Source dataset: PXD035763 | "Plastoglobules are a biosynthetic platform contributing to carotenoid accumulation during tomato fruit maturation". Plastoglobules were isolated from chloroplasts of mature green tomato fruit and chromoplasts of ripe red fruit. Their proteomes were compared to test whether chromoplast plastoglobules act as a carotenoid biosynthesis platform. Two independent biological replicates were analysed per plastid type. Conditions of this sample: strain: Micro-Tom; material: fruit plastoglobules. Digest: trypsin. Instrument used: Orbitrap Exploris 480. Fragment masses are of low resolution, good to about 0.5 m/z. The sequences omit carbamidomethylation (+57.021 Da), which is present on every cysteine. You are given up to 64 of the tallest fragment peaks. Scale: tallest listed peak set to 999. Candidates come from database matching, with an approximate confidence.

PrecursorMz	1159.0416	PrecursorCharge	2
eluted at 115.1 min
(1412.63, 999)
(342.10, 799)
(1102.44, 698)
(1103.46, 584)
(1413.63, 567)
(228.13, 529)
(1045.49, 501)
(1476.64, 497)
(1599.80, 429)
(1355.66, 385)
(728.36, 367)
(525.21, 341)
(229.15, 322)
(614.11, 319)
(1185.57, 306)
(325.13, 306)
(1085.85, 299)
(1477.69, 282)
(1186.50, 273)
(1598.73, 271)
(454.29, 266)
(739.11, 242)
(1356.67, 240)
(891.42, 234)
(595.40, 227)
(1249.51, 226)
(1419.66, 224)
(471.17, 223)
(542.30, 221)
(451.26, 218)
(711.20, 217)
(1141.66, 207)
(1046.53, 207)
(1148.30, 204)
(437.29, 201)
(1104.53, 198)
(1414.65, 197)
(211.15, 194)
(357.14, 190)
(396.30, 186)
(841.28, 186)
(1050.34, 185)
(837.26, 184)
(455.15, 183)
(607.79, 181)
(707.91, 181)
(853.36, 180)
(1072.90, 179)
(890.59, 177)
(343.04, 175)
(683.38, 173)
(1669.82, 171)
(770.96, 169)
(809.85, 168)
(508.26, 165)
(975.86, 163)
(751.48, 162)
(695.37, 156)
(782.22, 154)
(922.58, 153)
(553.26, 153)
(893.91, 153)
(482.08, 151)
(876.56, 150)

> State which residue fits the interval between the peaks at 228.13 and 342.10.
The gap is 113.97, which matches asparagine (N), residue mass 114.04.

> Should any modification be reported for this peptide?
Yes. To report: oxidation on M11.

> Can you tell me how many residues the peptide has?
20 residues in total.

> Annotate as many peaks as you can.
451.26 (y(3) +FER), 614.11 (y(4) +Y), 728.36 (y(5) +N), 891.42 (y(6) +Y), 1045.49 (y(8) +PG), 1102.44 (y(9) +G), 1249.51 (y(10) +M(+15.99)), 1419.66 (y(12) +GL), 1476.64 (y(13) +G), 739.11 (y(13)++), 228.13 (b(2) +IN), 342.10 (b(3) +N), 841.28 (b(7)), 711.20 (y(5)-NH3), 211.15 (b(2)-NH3), 325.13 (b(3)-NH3), 437.29 (b(4)-H2O), 1046.53 (y(8) isotope), 1103.46 (y(9) isotope), 1477.69 (y(13) isotope)

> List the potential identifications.
INNLEAWGGLM(+15.99)GPGYNYFER [0.99]

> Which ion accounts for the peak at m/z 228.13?
The peak at m/z 228.13 belongs to b(2), i.e. the first 2 residues (IN), charge 1+.

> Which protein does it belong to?
PLAT domain-containing protein (LOC101262509, A0A3Q7G5R7), residues 67 to 86.

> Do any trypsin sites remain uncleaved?
None present.

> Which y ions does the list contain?
y3, y4, y5, y6, y8, y9, y10, y12 and y13.